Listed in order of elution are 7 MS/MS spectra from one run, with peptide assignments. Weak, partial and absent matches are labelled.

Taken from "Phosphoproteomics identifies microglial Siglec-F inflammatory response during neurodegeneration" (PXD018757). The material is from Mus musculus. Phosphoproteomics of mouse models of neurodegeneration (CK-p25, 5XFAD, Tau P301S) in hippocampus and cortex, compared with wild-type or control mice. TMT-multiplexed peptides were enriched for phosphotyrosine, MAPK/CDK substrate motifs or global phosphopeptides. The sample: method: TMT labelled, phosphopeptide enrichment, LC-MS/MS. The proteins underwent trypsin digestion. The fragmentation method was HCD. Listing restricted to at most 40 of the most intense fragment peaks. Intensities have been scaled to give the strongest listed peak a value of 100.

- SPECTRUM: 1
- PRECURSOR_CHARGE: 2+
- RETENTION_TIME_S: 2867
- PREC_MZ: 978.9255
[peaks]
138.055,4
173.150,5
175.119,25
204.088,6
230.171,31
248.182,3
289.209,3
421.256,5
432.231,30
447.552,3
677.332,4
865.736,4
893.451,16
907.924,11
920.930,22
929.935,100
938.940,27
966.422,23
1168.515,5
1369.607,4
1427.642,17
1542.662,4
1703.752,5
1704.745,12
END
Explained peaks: 175.12 -> y1 +R, 421.26 -> y3 +FV, 432.23 -> b2 +(+229.16)-SD, 677.33 -> b5 +GST, 966.42 -> b8 +SSD, 1168.52 -> b10 +TT, 1369.61 -> b12 +SN, 893.45 -> y8-H3PO4, 1427.64 -> y14-H3PO4, 1542.66 -> y15-H3PO4, 289.21 -> a1, 929.94 -> parent-H3PO4^2, 230.17 -> whole tag
Peptide candidates: {"(+229.16)-SDGSTSSDTTSNS(+79.97)FVR": "80%", "(+229.16)-SDGSTSSDTTS(+79.97)NSFVR": "15%"}
The site of the modification is ambiguous.
Neutral mass: 1955.836 Da

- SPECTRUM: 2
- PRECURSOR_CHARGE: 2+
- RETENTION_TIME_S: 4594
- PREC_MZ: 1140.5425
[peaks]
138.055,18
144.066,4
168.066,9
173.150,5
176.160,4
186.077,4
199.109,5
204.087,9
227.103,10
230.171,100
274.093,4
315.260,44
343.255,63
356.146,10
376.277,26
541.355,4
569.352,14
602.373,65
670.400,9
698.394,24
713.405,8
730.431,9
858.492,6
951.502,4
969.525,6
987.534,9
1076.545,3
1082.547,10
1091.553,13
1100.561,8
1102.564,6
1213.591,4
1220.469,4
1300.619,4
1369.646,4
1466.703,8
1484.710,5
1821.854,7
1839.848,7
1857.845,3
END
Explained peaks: 376.28 -> y1 +K(+229.16), 602.37 -> y3 +PE, 730.43 -> y4 +Q, 858.49 -> y5 +Q, 987.53 -> y6 +E, 1102.56 -> y7 +D, 343.26 -> b1 +(+229.16)-L, 569.35 -> b3 +PE, 698.39 -> b4 +E, 713.41 -> y4-NH3, 969.53 -> y6-H2O, 1213.59 -> y8-H2O, 1300.62 -> y9-H3PO4, 1484.71 -> y11-H3PO4, 1839.85 -> y14-H3PO4, 951.50 -> b7-H3PO4, 315.26 -> a1, 541.36 -> a3, 670.40 -> a4, 1091.55 -> parent-H3PO4^2, 199.11 -> int(PE-CO), 227.10 -> int(PE), 356.15 -> int(PEE), 230.17 -> whole tag
Peptide candidates: {"(+229.16)-LPEEPSS(+79.97)EDEQQPEK(+229.16)": "80%", "(+229.16)-LPEEPS(+79.97)SEDEQQPEK(+229.16)": "15%"}
The site of the modification is ambiguous.
Neutral mass: 2279.070 Da

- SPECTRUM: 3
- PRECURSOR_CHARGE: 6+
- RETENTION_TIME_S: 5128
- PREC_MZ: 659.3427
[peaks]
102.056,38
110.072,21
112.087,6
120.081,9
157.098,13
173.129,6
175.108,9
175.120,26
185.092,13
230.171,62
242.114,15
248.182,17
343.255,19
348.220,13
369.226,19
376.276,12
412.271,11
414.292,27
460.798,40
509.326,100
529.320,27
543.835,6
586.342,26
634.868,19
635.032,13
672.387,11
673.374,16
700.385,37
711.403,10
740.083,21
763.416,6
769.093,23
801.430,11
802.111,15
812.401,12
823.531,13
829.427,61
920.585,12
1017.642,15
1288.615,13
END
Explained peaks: 175.12 -> y1 +R, 369.23 -> y3 +PP, 823.53 -> y5 +PK(+229.16), 412.27 -> y5^2, 920.59 -> y6 +P, 460.80 -> y6^2, 1017.64 -> y7 +P, 509.33 -> y7^2, 343.26 -> b1 +(+229.16)-I, 414.29 -> b2 +A, 529.32 -> b3 +D, 586.34 -> b4 +G, 700.39 -> b5 +N, 829.43 -> b6 +E, 543.84 -> y8-H3PO4^2, 812.40 -> b6-NH3, 672.39 -> a5, 801.43 -> a6, 102.06 -> immonium E, 112.09 -> immonium R-NH3, 230.17 -> whole tag
Peptide candidates: {"(+229.16)-IADGNEITTGTM(+15.99)VSSIDSEK(+229.16)QDS(+79.97)PPPK(+229.16)PPR": "80%", "none of these": "20%"}
Neutral mass: 3950.013 Da

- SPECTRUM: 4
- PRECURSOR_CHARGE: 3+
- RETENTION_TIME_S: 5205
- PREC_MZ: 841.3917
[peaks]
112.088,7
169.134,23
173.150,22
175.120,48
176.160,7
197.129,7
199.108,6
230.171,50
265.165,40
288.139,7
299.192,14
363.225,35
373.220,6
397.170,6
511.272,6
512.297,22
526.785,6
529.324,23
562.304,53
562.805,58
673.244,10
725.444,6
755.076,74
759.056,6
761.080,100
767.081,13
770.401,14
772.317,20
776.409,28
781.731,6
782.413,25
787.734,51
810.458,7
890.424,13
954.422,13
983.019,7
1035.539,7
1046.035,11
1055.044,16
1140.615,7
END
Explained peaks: 175.12 -> y1 +R, 529.32 -> y4 +PTR, 265.17 -> y4^2, 725.44 -> y6 +PV, 363.23 -> y6^2, 397.17 -> b1 +(+229.16)-S(+79.97), 673.24 -> b3 +M(+15.99)E, 772.32 -> b4 +V, 512.30 -> y4-NH3, 526.79 -> y11-H3PO4^2, 562.30 -> y12-H3PO4^2, 770.40 -> y16-H3PO4^2, 954.42 -> b6-H2O, 112.09 -> immonium R-NH3, 230.17 -> whole tag, 562.81 -> y12-H3PO4^2 iso1
Peptide candidates: {"(+229.16)-S(+79.97)M(+15.99)EVLSITDAGSGGS(+79.97)PVPTRR": "75%", "(+229.16)-S(+79.97)M(+15.99)EVLSITDAGS(+79.97)GGSPVPTRR": "15%"}
The site of the modification is ambiguous.
Neutral mass: 2521.153 Da

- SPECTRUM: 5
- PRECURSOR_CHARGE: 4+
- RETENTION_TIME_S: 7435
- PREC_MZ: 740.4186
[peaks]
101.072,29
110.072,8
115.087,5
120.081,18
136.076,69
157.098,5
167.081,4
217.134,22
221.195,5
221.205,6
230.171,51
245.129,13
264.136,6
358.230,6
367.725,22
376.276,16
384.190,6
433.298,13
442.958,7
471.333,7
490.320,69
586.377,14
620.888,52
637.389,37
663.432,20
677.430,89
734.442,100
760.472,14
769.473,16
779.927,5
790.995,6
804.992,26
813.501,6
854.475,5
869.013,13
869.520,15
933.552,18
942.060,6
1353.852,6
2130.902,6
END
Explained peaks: 376.28 -> y1 +K(+229.16), 433.30 -> y2 +G, 490.32 -> y3 +G, 637.39 -> y4 +F, 734.44 -> y5 +P, 367.73 -> y5^2, 358.23 -> b1 +(+229.16)-Q, 471.33 -> b4^2 +LLK(+229.16), 586.38 -> b6^2 +TE, 620.89 -> b7-H3PO4^2, 1353.85 -> b8-H3PO4, 677.43 -> b8-H3PO4^2, 769.47 -> b10-H3PO4^2, 804.99 -> b11-H3PO4^2, 869.01 -> b12-H3PO4^2, 217.13 -> int(PF-CO), 245.13 -> int(PF), 384.19 -> int(PSAQ), 101.07 -> immonium Q, 120.08 -> immonium F, 136.08 -> immonium Y, 230.17 -> whole tag, 869.52 -> b12-H3PO4^2 iso1
Peptide candidates: {"(+229.16)-QLLK(+229.16)TES(+79.97)LPSAQQYVPFGGK(+229.16)": "90%", "(+229.16)-QLLK(+229.16)T(+79.97)ESLPSAQQYVPFGGK(+229.16)": "10%"}
The site of the modification is ambiguous.
PTMs: a TMT 6/10/11-plex tag on the N-terminus, a TMT 6/10/11-plex tag on K4, phosphorylation on S7 and a TMT 6/10/11-plex tag on K20
Precursor mass error: +7.3 ppm
Neutral mass: 2957.645 Da

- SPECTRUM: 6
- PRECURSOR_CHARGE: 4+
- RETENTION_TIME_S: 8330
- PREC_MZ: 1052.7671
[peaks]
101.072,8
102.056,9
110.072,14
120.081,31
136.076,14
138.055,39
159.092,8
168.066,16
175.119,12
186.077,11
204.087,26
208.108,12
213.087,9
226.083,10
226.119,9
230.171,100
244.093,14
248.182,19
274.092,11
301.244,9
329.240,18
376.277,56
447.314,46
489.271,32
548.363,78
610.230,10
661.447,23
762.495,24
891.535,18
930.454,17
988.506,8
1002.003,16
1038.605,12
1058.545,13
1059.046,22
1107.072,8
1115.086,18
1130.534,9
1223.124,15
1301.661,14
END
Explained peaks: 376.28 -> y1 +K(+229.16), 447.31 -> y2 +A, 548.36 -> y3 +T, 661.45 -> y4 +L, 762.50 -> y5 +T, 891.54 -> y6 +E, 1038.61 -> y7 +F, 329.24 -> b1 +(+229.16)-V, 489.27 -> b2 +C(+57.02), 930.45 -> b6, 1130.53 -> b8 +AE, 1002.00 -> b14^2, 1058.55 -> b15^2 +L, 1115.09 -> b16^2 +I, 1223.12 -> b18^2 +SE, 301.24 -> a1, 226.08 -> int(EN-H2O), 226.12 -> int(PQ), 244.09 -> int(EN), 101.07 -> immonium Q, 102.06 -> immonium E, 120.08 -> immonium F, 230.17 -> whole tag, 1059.05 -> b15^2 iso1
Peptide candidates: {"(+229.16)-VC(+57.02)PQTDAENATDNK(+229.16)LISESS(+79.97)PMNEFETLTAK(+229.16)": "80%", "(+229.16)-VC(+57.02)PQTDAENATDNK(+229.16)LISES(+79.97)SPMNEFETLTAK(+229.16)": "15%"}
The site of the modification is ambiguous.
Neutral mass: 4207.039 Da

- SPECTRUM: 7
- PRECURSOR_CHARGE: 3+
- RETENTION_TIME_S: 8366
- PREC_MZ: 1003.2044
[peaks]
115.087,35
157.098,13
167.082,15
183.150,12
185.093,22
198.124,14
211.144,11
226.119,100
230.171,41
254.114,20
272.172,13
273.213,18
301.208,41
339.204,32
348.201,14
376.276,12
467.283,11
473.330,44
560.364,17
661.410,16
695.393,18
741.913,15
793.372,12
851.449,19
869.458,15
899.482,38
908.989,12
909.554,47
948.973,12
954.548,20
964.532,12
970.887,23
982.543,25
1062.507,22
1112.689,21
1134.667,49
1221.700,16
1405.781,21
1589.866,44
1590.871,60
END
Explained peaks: 272.17 -> y2 +PR, 909.55 -> y8, 1134.67 -> y11 +PGA, 1221.70 -> y12 +S, 1405.78 -> y14 +PS, 1589.87 -> y16 +PS, 964.53 -> y19^2 +PQL, 301.21 -> b1 +(+229.16)-A, 793.37 -> b5, 467.28 -> b3-H3PO4, 695.39 -> b5-H3PO4, 869.46 -> b7-H3PO4, 982.54 -> b8-H3PO4, 1062.51 -> b8-H2O, 273.21 -> a1, 226.12 -> int(PGA), 339.20 -> int(LPQ), 230.17 -> whole tag, 1590.87 -> y16 iso1
Peptide candidates: {"(+229.16)-APS(+79.97)LDSSLPQLPSPSSPGAPLLSNLPR": "90%"}
PTMs: a TMT 6/10/11-plex tag on the N-terminus and phosphorylation on S3
Precursor mass error: +9.4 ppm
Neutral mass: 3006.591 Da